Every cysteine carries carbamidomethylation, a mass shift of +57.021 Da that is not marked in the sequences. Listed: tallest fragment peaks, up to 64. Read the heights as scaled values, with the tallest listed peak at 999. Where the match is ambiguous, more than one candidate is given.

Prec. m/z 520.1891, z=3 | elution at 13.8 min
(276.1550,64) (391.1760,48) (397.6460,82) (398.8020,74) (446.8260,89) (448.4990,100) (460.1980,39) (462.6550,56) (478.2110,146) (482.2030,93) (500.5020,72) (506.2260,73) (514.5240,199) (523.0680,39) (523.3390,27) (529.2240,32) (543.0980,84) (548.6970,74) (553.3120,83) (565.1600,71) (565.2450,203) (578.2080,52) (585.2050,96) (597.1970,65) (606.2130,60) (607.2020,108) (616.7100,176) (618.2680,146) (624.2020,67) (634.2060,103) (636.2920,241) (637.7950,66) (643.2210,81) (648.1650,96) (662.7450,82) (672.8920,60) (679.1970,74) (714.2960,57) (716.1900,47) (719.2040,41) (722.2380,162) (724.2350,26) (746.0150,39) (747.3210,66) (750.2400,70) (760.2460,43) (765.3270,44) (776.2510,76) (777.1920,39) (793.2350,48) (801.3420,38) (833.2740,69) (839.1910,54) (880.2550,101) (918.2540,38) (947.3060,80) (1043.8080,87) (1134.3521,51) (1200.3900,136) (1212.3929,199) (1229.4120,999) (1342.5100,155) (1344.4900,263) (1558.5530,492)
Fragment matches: 276.1550 is y(2) +EK, 391.1760 is y(3) +D, 478.2110 is y(4) +S, 565.2450 is y(5) +S, 636.2920 is y(6) +A, 765.3270 is y(7) +E, 1229.4120 is y(12), 1342.5100 is y(13) +L, 460.1980 is y(4)-H2O, 618.2680 is y(6)-H2O, 747.3210 is y(7)-H2O, 1212.3929 is y(12)-NH3, 606.2130 is y(12)-H2O++, 662.7450 is y(13)-H2O++, 776.2510 is b(8)-H2O, 514.5240 is p-NH3+++
Rank 1: DTLPADGAEASSDEK, carrying an iron(III) ion in place of three protons (+52.911 Da) at an undetermined site, 90%
Protein: Polyadenylate-binding protein (PDIGIT_LOCUS3702, A0A9W4U8A2) | Residues: 368-382 | Taxon: Periconia digitata

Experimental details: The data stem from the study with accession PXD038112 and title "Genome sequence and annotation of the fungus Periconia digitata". Sample from Periconia digitata. Recorded for this sample: strain: Y3 (CNCM I-4278); material: mycelium. Peptides were generated by digestion with trypsin. What were the spectra measured on? timsTOF Pro.